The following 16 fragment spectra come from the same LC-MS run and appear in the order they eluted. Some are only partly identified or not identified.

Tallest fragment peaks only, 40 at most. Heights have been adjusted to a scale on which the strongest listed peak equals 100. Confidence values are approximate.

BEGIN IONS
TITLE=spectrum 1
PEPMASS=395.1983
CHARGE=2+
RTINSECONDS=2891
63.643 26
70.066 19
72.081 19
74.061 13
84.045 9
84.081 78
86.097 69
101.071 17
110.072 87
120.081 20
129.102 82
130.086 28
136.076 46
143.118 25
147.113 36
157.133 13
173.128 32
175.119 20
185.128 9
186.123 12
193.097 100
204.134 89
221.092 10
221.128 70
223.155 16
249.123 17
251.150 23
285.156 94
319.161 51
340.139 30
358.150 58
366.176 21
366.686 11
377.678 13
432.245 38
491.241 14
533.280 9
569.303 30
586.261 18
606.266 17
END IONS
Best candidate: GYHLN(+0.98)GK
Conf.: 0.99
Could also be: none
Mods: deamidation on N5
Calculated monoisotopic mass: 788.3817 Da
Precursor mass error: +0.4 ppm
Cleavages seen: 6 of 6
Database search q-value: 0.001
Annotation: 147.11 [y1]; 204.13 [y2]; 319.16 [y3]; 432.25 [y4]; 569.30 [y5]; 285.16 [y5^2]; 366.69 [y6^2]; 221.09 [b2]; 358.15 [b3]; 586.26 [b5]; 129.10 [y1-H2O]; 130.09 [y1-NH3]; 186.12 [y2-H2O]; 340.14 [b3-H2O]; 193.10 [a2]; 223.16 [int HL-CO]; 251.15 [int HL]; 366.18 [int HLN(+0.98)]; 84.08 [imm K-NH3]; 86.10 [imm L/I]; 110.07 [imm H]; 136.08 [imm Y]

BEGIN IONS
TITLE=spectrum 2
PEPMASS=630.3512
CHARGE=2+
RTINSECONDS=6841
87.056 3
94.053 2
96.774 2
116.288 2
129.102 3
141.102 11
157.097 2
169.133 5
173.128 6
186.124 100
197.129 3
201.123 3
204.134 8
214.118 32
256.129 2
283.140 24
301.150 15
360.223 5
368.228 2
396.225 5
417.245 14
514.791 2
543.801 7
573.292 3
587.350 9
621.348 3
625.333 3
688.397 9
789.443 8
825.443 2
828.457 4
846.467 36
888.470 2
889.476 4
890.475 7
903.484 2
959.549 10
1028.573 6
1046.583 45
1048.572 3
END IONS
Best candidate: (+57.02)-GVSLGTTGIGGVGK
Conf.: 0.60
Could also be: none
Annotation: 204.13 [y2]; 360.22 [y4]; 417.25 [y5]; 587.35 [y7]; 688.40 [y8]; 789.44 [y9]; 846.47 [y10]; 959.55 [y11]; 1046.58 [y12]; 214.12 [b2]; 301.15 [b3]; 129.10 [y1-H2O]; 828.46 [y10-H2O]; 1028.57 [y12-H2O]; 514.79 [y12-H2O^2]; 283.14 [b3-H2O]; 396.23 [b4-H2O]; 825.44 [b9-H2O]; 87.06 [a1]; 186.12 [a2]; 621.35 [parent-H2O^2]; 157.10 [int GV]; 173.13 [int SL-CO]; 201.12 [int SL]

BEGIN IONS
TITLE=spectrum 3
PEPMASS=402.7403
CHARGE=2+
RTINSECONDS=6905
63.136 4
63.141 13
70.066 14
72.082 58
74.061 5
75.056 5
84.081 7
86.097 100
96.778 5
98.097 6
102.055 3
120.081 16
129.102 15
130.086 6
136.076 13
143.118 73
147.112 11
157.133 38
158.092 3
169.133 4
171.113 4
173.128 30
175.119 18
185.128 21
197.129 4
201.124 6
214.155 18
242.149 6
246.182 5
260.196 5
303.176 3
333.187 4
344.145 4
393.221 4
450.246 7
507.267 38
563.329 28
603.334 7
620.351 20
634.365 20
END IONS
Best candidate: ALIGFAGR
Conf.: 0.85
Could also be: none
Mods: none
Calculated monoisotopic mass: 803.4654 Da
Precursor mass error: +0.8 ppm
Cleavages seen: 5 of 7
Annotation: 175.12 [y1]; 303.18 [y3]; 450.25 [y4]; 507.27 [y5]; 620.35 [y6]; 185.13 [b2]; 158.09 [y1-NH3]; 157.13 [a2]; 143.12 [int IG-CO]; 171.11 [int IG]; 86.10 [imm L/I]; 120.08 [imm F]

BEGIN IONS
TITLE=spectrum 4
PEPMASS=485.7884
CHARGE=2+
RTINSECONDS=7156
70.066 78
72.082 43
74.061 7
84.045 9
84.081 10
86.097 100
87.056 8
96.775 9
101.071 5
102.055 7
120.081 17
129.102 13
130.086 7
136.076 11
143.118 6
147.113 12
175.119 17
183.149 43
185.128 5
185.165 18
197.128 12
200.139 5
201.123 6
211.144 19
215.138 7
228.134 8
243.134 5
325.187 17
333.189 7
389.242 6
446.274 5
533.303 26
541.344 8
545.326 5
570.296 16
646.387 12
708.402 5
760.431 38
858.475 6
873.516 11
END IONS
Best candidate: PLNISLSAR
Conf.: 0.99
Could also be: none
Mods: none
Calculated monoisotopic mass: 969.5607 Da
Precursor mass error: +1.6 ppm
Cleavages seen: 7 of 8
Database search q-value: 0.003
Annotation: 175.12 [y1]; 333.19 [y3]; 446.27 [y4]; 533.30 [y5]; 646.39 [y6]; 760.43 [y7]; 873.52 [y8]; 211.14 [b2]; 325.19 [b3]; 183.15 [a2]; 200.14 [int LN-CO]; 201.12 [int IS]; 228.13 [int LN]; 70.07 [imm P]; 86.10 [imm L/I]; 87.06 [imm N]

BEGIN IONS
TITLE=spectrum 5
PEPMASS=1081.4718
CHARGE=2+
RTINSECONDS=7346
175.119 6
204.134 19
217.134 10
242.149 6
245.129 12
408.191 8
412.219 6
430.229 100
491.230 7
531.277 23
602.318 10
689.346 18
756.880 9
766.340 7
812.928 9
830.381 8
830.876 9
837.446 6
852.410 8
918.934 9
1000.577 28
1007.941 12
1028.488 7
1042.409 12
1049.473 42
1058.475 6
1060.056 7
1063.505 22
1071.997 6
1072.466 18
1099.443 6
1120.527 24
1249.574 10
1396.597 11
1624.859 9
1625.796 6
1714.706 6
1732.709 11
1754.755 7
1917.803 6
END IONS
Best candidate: FPYTT(+27.99)QM(+15.99)EGPNYSATPEGK
Conf.: 0.80
Could also be: FPYT(+27.99)TQM(+15.99)EGPNYSATPEGK (0.05)
Annotation (best match): 204.13 [y2]; 430.23 [y4]; 531.28 [y5]; 602.32 [y6]; 689.35 [y7]; 852.41 [y8]; 1063.51 [y10]; 1120.53 [y11]; 1249.57 [y12]; 1396.60 [y13]; 1754.76 [y16]; 1917.80 [y17]; 1007.94 [y18^2]; 245.13 [b2]; 408.19 [b3]; 766.34 [b6]; 1042.41 [b8]; 1099.44 [b9]; 1732.71 [b15]; 412.22 [y4-H2O]; 491.23 [b4-H2O]; 1714.71 [b15-H2O]; 217.13 [a2]; 1049.47 [parent-CH4SO^2]; 1072.47 [parent-H2O^2]

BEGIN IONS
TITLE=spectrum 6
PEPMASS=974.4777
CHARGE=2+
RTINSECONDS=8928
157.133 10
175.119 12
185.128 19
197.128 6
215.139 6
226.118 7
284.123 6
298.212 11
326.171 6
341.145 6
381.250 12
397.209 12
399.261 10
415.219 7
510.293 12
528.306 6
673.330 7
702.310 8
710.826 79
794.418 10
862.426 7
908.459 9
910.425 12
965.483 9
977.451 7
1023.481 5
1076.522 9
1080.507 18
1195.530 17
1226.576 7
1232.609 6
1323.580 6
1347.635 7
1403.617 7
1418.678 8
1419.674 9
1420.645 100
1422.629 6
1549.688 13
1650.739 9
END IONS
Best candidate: ALLTEPQDGN(+0.98)NSFNSLAR
Conf.: 0.95
Could also be: none
Mods: deamidation on N10
Calculated monoisotopic mass: 1946.9334 Da
Precursor mass error: +3.8 ppm
Cleavages seen: 11 of 17
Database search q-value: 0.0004
Annotation: 175.12 [y1]; 794.42 [y7]; 908.46 [y8]; 1023.48 [y9]; 1080.51 [y10]; 1195.53 [y11]; 1323.58 [y12]; 1420.65 [y13]; 710.83 [y13^2]; 1549.69 [y14]; 1650.74 [y15]; 185.13 [b2]; 298.21 [b3]; 399.26 [b4]; 528.31 [b5]; 1403.62 [y13-NH3]; 702.31 [y13-NH3^2]; 381.25 [b4-H2O]; 510.29 [b5-H2O]; 157.13 [a2]; 965.48 [parent-H2O^2]; 197.13 [int LT-H2O]; 215.14 [int LT]; 226.12 [int PQ]; 341.15 [int PQD]

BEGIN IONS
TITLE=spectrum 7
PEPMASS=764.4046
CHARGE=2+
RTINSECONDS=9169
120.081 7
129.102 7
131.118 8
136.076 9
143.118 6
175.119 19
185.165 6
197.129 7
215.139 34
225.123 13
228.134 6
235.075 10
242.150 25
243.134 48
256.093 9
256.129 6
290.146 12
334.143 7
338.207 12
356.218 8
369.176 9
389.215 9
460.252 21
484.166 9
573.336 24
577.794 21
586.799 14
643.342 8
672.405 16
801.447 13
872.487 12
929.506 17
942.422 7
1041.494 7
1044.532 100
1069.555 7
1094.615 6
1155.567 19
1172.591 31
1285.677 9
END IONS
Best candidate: ELLQN(+0.98)GAEVLAVDR
Conf.: 0.99
Could also be: none
Mods: deamidation on N5
Calculated monoisotopic mass: 1526.7940 Da
Precursor mass error: +0.4 ppm
Cleavages seen: 12 of 13
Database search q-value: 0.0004
Annotation: 175.12 [y1]; 290.15 [y2]; 389.22 [y3]; 460.25 [y4]; 573.34 [y5]; 672.41 [y6]; 801.45 [y7]; 872.49 [y8]; 929.51 [y9]; 1044.53 [y10]; 1172.59 [y11]; 586.80 [y11^2]; 1285.68 [y12]; 643.34 [y12^2]; 243.13 [b2]; 356.22 [b3]; 1155.57 [y11-NH3]; 577.79 [y11-H2O^2]; 225.12 [b2-H2O]; 338.21 [b3-H2O]; 215.14 [a2]; 242.15 [int LQ]

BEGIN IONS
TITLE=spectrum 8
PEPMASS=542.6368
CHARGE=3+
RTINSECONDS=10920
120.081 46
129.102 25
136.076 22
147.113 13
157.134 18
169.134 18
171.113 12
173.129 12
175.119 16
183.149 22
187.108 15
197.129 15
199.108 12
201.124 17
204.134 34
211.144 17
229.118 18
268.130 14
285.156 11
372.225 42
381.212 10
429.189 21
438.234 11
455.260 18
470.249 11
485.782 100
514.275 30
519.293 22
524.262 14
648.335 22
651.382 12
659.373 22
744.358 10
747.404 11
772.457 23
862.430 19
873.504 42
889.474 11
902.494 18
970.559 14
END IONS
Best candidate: (+57.02)-QVIGPVLDVEFPAGK
Conf.: 0.55
Could also be: none
Annotation: 147.11 [y1]; 204.13 [y2]; 372.23 [y4]; 519.29 [y5]; 648.34 [y6]; 747.40 [y7]; 862.43 [y8]; 285.16 [b2]; 455.26 [b4]; 651.38 [b6]; 129.10 [y1-H2O]; 187.11 [y2-NH3]; 268.13 [b2-NH3]; 381.21 [b3-NH3]; 438.23 [b4-NH3]; 120.08 [imm F]

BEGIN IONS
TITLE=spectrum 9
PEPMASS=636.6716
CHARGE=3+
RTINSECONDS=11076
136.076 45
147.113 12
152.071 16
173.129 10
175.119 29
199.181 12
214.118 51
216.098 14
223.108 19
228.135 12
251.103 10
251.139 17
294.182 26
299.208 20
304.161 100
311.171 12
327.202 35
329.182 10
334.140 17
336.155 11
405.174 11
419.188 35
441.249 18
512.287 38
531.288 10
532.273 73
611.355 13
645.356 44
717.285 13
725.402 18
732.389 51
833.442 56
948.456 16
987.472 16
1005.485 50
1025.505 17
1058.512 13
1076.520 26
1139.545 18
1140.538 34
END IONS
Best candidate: GGVIINTLNGDQNVAFFK isolated at M+1
Conf.: 0.75
Could also be: GGVIINTLN(+0.98)GDQNVAFFK (0.15); GGVIIN(+0.98)TLNGDQNVAFFK (0.05)
Annotation (best match): 147.11 [y1]; 294.18 [y2]; 441.25 [y3]; 512.29 [y4]; 611.36 [y5]; 725.40 [y6]; 1025.51 [y9]; 1139.55 [y10]; 214.12 [b3]; 327.20 [b4]; 299.21 [a4]; 311.17 [int INT-H2O]; 329.18 [int INT]

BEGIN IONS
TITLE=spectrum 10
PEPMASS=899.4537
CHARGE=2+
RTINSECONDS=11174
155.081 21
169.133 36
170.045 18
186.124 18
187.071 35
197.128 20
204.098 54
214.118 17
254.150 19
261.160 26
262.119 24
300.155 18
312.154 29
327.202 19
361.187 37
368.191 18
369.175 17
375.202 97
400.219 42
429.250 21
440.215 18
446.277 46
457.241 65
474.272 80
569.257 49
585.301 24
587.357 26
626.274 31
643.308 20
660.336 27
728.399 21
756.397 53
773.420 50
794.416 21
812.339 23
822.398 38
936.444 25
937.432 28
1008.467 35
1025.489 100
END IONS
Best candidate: IFNVLGEPVDEQGPVNA
Conf.: 0.99
Could also be: none
Mods: none
Calculated monoisotopic mass: 1796.8945 Da
Precursor mass error: -0.9 ppm
Cleavages seen: 9 of 16
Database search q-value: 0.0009
Annotation: 204.10 [y2]; 400.22 [y4]; 457.24 [y5]; 585.30 [y6]; 1025.49 [y10]; 261.16 [b2]; 375.20 [b3]; 474.27 [b4]; 587.36 [b5]; 773.42 [b7]; 187.07 [y2-NH3]; 440.22 [y5-NH3]; 812.34 [y8-NH3]; 1008.47 [y10-NH3]; 756.40 [b7-NH3]; 446.28 [a4]; 155.08 [int GP]; 169.13 [int PV-CO]; 186.12 [int NV-CO]; 197.13 [int PV]; 214.12 [int NV]; 254.15 [int GPV]; 262.12 [int FN]; 300.16 [int LGE]; 312.15 [int PVD]; 327.20 [int NVL]; 361.19 [int FNV]; 368.19 [int GPVN]; 569.26 [int PVDEQ]; 626.27 [int PVDEQG]

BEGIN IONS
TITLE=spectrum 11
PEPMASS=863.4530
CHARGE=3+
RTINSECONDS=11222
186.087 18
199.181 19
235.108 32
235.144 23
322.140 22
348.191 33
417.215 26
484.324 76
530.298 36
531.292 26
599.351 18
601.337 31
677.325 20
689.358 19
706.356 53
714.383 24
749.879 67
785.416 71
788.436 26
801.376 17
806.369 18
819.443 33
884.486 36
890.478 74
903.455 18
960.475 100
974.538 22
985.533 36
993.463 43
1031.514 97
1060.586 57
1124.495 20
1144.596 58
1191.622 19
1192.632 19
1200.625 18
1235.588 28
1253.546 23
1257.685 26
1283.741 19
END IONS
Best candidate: AYILNDGAILASGQSQTVADDPLVR isolated at M+1
Conf.: 0.90
Could also be: none
Mods: none
Calculated monoisotopic mass: 2586.3289 Da
Cleavages seen: 9 of 24
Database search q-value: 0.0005
Annotation: 484.32 [y4]; 599.35 [y5]; 714.38 [y6]; 785.42 [y7]; 884.49 [y8]; 985.53 [y9]; 1200.63 [y11]; 235.11 [b2]; 348.19 [b3]; 801.38 [b8-NH3]

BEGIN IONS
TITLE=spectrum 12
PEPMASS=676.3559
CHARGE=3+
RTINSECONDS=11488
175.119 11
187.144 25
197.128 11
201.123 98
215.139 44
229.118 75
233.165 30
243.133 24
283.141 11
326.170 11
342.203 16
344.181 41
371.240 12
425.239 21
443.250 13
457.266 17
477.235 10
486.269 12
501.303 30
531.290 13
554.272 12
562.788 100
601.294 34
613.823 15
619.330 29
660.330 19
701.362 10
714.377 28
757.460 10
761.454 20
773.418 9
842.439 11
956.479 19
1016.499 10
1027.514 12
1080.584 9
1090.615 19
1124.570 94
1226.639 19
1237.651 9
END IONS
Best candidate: M(+15.99)GLVNAVVPLDQLEAEGVR isolated at M+1
Conf.: 0.60
Could also be: M(+15.99)GLVN(+0.98)AVVPLDQLEAEGVR (0.30)
Annotation (best match): 175.12 [y1]; 531.29 [y5]; 660.33 [y6]; 773.42 [y7]; 1016.50 [y9]; 1226.64 [y11]; 613.82 [y11^2]; 701.36 [b7]

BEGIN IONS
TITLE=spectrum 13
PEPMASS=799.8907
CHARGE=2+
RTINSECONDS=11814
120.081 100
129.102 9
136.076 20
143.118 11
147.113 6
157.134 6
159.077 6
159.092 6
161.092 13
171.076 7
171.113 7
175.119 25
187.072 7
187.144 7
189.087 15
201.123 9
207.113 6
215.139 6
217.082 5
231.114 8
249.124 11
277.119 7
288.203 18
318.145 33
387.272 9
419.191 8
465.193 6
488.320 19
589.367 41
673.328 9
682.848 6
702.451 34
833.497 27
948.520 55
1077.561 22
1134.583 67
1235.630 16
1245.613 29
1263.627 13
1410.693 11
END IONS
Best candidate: TSFT(+27.99)GEDMLTTVLR
Conf.: 0.90
Could also be: none
Mods: formylation on T4
Calculated monoisotopic mass: 1597.7658 Da
Precursor mass error: +0.7 ppm
Cleavages seen: 12 of 13
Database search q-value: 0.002
Annotation: 175.12 [y1]; 288.20 [y2]; 387.27 [y3]; 488.32 [y4]; 589.37 [y5]; 702.45 [y6]; 833.50 [y7]; 948.52 [y8]; 1077.56 [y9]; 1134.58 [y10]; 1263.63 [y11]; 1410.69 [y12]; 189.09 [b2]; 1245.61 [y11-H2O]; 171.08 [b2-H2O]; 318.15 [b3-H2O]; 161.09 [a2]; 159.08 [int T(+27.99)G-CO]; 187.07 [int T(+27.99)G]; 187.14 [int LT-CO]; 201.12 [int TV]; 215.14 [int LT]; 249.12 [int FT(+27.99)-CO]; 277.12 [int FT(+27.99)]; 120.08 [imm F]

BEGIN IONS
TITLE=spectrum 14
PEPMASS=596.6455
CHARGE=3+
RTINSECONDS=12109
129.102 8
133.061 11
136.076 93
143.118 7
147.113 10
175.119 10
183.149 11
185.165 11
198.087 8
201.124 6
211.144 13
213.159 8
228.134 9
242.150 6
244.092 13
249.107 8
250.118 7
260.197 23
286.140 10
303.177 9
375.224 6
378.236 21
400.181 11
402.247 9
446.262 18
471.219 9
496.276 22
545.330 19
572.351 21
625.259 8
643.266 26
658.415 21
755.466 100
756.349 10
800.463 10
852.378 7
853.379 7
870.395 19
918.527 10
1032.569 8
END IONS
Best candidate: N(+0.98)QGGLGDINYPLVADLK
Conf.: 0.95
Could also be: NQ(+0.98)GGLGDINYPLVADLK (0.05)
Mods: deamidation on N1
Calculated monoisotopic mass: 1786.9101 Da
Precursor mass error: +2.5 ppm
Cleavages seen: 12 of 16
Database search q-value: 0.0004
Annotation (best match): 147.11 [y1]; 260.20 [y2]; 375.22 [y3]; 446.26 [y4]; 545.33 [y5]; 658.42 [y6]; 755.47 [y7]; 378.24 [y7^2]; 918.53 [y8]; 1032.57 [y9]; 244.09 [b2]; 471.22 [b5]; 643.27 [b7]; 756.35 [b8]; 870.40 [b9]; 129.10 [y1-H2O]; 625.26 [b7-H2O]; 852.38 [b9-H2O]; 183.15 [int PL-CO]; 185.17 [int LV-CO]; 211.14 [int PL]; 213.16 [int LV]; 228.13 [int IN]; 286.14 [int LGD]; 400.18 [int GDIN]; 496.28 [int PLVAD]; 136.08 [imm Y]; 853.38 [b9-H2O iso1]

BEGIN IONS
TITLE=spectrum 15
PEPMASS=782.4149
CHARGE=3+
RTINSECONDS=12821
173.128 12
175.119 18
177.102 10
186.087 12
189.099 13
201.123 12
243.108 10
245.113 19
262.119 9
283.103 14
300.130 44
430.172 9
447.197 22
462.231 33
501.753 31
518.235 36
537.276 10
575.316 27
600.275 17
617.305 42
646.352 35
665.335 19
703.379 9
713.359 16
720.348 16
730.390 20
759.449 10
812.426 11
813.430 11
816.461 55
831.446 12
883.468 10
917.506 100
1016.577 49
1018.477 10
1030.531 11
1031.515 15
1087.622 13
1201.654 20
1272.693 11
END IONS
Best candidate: (+57.02)-NQFAVLTNGAANAVTGIALGGSNK
Conf.: 0.55
Could also be: none
Annotation: 462.23 [y5]; 575.32 [y6]; 646.35 [y7]; 816.46 [y9]; 917.51 [y10]; 1016.58 [y11]; 1087.62 [y12]; 1201.65 [y13]; 1272.69 [y14]; 300.13 [b2]; 447.20 [b3]; 518.24 [b4]; 617.31 [b5]; 730.39 [b6]; 831.45 [b7]; 283.10 [b2-NH3]; 430.17 [b3-NH3]; 600.28 [b5-NH3]; 713.36 [b6-NH3]; 813.43 [b7-H2O]; 173.13 [int VT-CO]; 186.09 [int AN]; 201.12 [int VT]; 243.11 [int NGA]

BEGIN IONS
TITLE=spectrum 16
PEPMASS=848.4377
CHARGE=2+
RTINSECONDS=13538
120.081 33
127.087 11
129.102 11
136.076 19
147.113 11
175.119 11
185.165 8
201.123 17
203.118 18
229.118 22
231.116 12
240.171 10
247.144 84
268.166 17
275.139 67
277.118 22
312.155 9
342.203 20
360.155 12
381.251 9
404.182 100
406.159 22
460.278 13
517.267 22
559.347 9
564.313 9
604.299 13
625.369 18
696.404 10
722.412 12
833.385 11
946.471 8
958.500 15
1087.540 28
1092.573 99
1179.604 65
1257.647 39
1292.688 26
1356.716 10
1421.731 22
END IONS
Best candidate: (+26.02)-TFELSPSWYVEALK
Conf.: 0.80
Could also be: none
Annotation: 147.11 [y1]; 460.28 [y4]; 559.35 [y5]; 722.41 [y6]; 1092.57 [y9]; 1179.60 [y10]; 1292.69 [y11]; 1421.73 [y12]; 275.14 [b2]; 404.18 [b3]; 517.27 [b4]; 604.30 [b5]; 129.10 [y1-H2O]; 247.14 [a2]; 201.12 [int LS]; 229.12 [int VE]; 277.12 [int FE]; 120.08 [imm F]; 136.08 [imm Y]

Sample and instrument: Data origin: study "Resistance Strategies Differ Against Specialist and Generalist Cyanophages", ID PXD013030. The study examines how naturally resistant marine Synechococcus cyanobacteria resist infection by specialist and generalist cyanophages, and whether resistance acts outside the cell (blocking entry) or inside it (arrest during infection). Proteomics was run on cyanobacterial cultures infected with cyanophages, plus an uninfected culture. Conditions of this sample: organism: Synechococcus; treatment: cyanophage infection. Enzyme used for proteolysis: trypsin. Note that the data were acquired on Q Exactive with HCD fragmentation.